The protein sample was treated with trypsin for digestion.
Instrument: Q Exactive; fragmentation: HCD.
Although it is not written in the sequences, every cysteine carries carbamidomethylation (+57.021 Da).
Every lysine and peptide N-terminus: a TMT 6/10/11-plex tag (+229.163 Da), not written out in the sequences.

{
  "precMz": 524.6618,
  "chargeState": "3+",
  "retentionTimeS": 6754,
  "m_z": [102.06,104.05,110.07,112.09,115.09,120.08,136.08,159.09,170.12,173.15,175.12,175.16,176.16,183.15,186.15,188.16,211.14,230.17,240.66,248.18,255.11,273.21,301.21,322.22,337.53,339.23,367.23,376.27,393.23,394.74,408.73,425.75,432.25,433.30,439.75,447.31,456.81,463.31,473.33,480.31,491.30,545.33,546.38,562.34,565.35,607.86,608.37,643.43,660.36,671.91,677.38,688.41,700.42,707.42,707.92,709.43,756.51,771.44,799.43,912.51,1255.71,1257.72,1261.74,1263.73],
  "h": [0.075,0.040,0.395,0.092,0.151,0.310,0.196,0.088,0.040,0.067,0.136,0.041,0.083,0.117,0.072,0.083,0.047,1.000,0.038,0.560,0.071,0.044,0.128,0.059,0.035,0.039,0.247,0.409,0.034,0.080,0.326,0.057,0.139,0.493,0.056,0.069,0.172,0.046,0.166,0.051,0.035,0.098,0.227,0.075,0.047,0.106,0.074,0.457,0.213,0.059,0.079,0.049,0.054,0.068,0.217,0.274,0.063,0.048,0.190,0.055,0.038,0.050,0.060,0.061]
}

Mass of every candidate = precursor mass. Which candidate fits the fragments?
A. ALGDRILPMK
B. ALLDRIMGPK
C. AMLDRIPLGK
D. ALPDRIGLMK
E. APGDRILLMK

C fits best. b and y ions matched to peaks: 2 for A, 3 for B, 12 for C, 2 for D and 2 for E.

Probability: 99%
Assigned peaks: 104.05 = Imm-M; 112.09 = Imm-R-NH3; 230.17 = whole tag; 273.21 = a1+; 301.21 = b1+; 322.22 = y4++; 376.27 = y1+; 408.73 = b5++; 432.25 = b2+; 433.30 = y2+; 456.81 = y6++; 545.33 = b3+; 546.38 = y3+; 643.43 = y4+; 660.36 = b4+; 756.51 = y5+; 799.43 = b5-NH3+; 912.51 = b6-NH3+